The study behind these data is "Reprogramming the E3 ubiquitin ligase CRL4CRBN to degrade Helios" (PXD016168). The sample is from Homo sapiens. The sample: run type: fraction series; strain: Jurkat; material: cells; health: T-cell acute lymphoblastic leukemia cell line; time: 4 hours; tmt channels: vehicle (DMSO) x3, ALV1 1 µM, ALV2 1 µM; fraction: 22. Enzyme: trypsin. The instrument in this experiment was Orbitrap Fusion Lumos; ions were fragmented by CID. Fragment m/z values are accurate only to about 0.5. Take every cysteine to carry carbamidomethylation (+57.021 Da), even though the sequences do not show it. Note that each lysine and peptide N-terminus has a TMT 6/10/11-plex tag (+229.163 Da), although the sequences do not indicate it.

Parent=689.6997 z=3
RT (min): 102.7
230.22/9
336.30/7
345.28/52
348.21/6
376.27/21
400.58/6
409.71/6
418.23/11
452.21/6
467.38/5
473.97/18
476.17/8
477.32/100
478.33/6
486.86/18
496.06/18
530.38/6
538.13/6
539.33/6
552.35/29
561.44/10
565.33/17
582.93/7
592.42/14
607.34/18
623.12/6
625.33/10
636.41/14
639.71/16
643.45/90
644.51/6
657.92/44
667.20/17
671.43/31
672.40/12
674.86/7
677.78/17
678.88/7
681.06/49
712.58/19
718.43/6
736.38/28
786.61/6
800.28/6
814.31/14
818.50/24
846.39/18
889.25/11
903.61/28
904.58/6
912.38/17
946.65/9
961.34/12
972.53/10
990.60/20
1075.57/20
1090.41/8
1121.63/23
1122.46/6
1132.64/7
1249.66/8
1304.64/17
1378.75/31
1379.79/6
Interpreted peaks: 345.28 y4(2+); 376.27 y1; 409.71 y5(2+); 473.97 y6(2+); 477.32 y2; 478.33 y2 13C; 486.86 b7-18(2+); 496.06 b7(2+); 530.38 b3; 552.35 b8-18(2+); 561.44 b8(2+); 582.93 y8(2+); 592.42 y3; 625.33 b9(2+); 643.45 b4; 644.51 b4 13C; 671.43 y4-18; 681.06 b10-18(2+); 818.50 y5; 846.39 b13(2+); 903.61 b6; 904.58 b6 13C; 946.65 y6; 990.60 b7; 1121.63 b8; 1122.46 b8 13C; 1249.66 b9; 1378.75 b10; 1379.79 b10 13C
Interpretation: VSNLPYSMQEPDTK
Chance of being right: 0.99
Calculated mass: 2066.0760 Da | Matched intensity: 61% | Species: Homo sapiens | Observed mass: 2066.077 Da | Specificity: one end was not made by the enzyme